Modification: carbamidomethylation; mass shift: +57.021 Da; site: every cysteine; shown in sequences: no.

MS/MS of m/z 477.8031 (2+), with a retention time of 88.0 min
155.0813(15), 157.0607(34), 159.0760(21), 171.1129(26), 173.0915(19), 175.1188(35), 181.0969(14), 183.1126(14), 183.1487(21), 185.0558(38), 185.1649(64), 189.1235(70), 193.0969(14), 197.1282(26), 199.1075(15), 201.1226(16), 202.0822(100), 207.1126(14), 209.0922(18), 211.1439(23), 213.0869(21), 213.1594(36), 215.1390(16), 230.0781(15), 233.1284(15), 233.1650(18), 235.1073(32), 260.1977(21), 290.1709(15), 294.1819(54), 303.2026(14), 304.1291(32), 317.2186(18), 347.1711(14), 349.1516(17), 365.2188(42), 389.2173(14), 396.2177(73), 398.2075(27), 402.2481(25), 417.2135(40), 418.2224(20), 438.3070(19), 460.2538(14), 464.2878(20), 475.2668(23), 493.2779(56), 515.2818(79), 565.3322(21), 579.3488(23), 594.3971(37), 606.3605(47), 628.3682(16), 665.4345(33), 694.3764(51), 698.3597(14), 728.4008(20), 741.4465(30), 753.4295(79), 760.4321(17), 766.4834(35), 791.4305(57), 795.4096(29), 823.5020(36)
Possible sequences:
1. KPLVGVATGL 0.75
2. none of these 0.25
Precursor neutral mass: 953.592 Da
Assignments:
y2-H2O+	171.1129
y2+	189.1235
y3+	290.1709
b4+	438.3070
b6+	594.3971
b7+	665.4345
b8+	766.4834
b9+	823.5020

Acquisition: The specimen is from Aquifex aeolicus. The sample: strain: VF5; material: cells; medium: SME mineral medium with thiosulfate under H2/CO2; time: late exponential phase; extract: total protein extract (5% SDS), S-Trap digestion. Digestion: trypsin. Measured on Q Exactive (HCD).